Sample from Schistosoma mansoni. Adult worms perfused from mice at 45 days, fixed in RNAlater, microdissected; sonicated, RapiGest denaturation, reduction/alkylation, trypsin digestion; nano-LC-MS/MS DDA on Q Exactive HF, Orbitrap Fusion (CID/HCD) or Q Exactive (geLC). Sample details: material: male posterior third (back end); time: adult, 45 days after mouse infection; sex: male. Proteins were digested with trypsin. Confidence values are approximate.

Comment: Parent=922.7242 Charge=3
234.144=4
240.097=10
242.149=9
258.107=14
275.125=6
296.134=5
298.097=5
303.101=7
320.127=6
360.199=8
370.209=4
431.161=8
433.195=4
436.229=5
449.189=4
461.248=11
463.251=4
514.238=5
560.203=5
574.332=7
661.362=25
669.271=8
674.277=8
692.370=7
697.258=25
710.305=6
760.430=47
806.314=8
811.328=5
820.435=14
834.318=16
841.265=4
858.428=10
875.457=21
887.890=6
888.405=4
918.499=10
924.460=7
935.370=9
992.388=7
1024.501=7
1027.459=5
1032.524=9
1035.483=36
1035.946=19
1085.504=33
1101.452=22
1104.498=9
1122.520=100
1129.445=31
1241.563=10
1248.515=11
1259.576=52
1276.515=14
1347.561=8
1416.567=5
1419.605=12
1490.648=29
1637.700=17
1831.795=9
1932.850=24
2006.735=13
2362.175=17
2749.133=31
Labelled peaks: 240.097 (internal EQ-H2O), 258.107 (internal EQ), 275.125 (internal HH), 296.134 (internal HTG), 298.097 (internal C[Carbamidomethyl]H), 303.101 (b2), 360.199 (y3), 431.161 (b3), 433.195 (internal HHTG), 461.248 (y4), 560.203 (b4), 574.332 (y5), 661.362 (y6), 674.277 (b11++), 697.258 (b5), 710.305 (y12++), 760.430 (y7), 834.318 (b6), 858.428 (y8-NH3), 875.457 (y8), 887.890 (y15++), 935.370 (b7), 992.388 (b8), 1035.483 (y9), 1101.452 (a9), 1104.498 (y10-H2O), 1122.520 (y10), 1129.445 (b9), 1241.563 (y11-H2O), 1248.515 (a10), 1259.576 (y11), 1276.515 (b10), 1347.561 (b11), 1419.605 (y12), 1490.648 (y13), 1637.700 (y14), 1831.795 (y16), 1932.850 (y17), 2006.735 (b16)
Proposed sequence: [Acetyl]-MEQEHHTGHFAC[Carbamidomethyl]HSC[Carbamidomethyl]DVSLTGQR
Estimated confidence: 0.99
Mods: acetylation on the N-terminus, carbamidomethylation on C12 and carbamidomethylation on C15
Elemental formula: C112H168N38O39S3
Error: +0.5 ppm
Bonds covered: 19 of 22
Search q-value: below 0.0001